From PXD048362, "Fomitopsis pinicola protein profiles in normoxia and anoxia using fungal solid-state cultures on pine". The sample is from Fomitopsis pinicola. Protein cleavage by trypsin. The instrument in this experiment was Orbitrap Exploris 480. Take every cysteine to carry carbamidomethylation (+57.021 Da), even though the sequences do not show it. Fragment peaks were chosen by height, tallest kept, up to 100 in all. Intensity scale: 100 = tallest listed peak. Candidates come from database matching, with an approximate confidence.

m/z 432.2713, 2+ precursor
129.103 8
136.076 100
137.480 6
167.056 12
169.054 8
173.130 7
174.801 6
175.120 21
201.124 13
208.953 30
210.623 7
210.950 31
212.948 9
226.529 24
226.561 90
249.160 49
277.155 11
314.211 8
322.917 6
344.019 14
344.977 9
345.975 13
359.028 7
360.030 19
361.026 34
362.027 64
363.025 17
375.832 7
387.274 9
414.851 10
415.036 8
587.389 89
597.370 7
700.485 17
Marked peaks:
136.076  imm Y
587.389  y5
249.160  a2
175.120  y1
277.155  b2
387.274  y3
314.211  int LSL
Best hit: YLSLLVR
Probability correct: 0.80
Precursor neutral mass: 862.528 Da